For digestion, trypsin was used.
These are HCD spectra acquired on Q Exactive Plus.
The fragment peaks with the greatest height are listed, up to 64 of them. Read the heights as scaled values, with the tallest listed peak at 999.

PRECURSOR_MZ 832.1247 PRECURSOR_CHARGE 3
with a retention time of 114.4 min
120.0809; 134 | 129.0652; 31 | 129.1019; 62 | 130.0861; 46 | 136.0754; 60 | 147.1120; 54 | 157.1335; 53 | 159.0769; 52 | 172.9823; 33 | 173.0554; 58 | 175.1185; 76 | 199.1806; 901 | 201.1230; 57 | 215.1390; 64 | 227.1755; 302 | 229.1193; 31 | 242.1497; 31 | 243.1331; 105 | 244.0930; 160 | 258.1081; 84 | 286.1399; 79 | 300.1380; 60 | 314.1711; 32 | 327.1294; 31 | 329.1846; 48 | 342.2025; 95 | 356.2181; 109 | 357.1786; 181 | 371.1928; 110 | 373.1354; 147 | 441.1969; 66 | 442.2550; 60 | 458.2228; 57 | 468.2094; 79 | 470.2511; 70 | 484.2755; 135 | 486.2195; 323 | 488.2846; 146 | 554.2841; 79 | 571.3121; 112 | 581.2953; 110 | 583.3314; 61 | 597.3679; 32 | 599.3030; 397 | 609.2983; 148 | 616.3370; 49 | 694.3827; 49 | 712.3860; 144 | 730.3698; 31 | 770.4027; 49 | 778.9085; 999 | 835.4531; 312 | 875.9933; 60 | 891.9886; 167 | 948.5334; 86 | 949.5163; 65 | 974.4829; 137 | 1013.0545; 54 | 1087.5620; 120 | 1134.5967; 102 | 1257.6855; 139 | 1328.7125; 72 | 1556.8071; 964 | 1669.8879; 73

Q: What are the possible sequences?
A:
  IIDGAELLIPMAGLINKEDELAR [confident, 99%]

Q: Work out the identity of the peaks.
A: 129.0652 internal-GA, 173.0554 internal-DG, 175.1185 y1, 199.1806 a2, 201.1230 internal-ID-CO, 215.1390 internal-EL-CO, 227.1755 b2, 229.1193 internal-ID, 242.1497 internal-AGL, 243.1331 internal-EL, 244.0930 internal-DGA, 258.1081 internal-GAE, 286.1399 internal-IDG, 300.1380 internal-PMA, 314.1711 internal-AEL, 342.2025 b3, 356.2181 internal-ELL, 357.1786 internal-IDGA, 371.1928 internal-GAEL, 373.1354 internal-DGAE, 488.2846 y4, 581.2953 b6-H2O, 599.3030 b6, 694.3827 b7-H2O, 712.3860 b7, 770.4027 y14-NH3^2+, 778.9085 y14^2+, 835.4531 y15^2+, 891.9886 y16^2+, 948.5334 y17^2+, 974.4829 y8, 1013.0545 y18^2+, 1087.5620 y9, 1134.5967 y21^2+, 1257.6855 y11, 1328.7125 y12, 1556.8071 y14, 1669.8879 y15

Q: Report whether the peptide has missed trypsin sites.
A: The enzyme failed to cut after K17, giving a count of 1.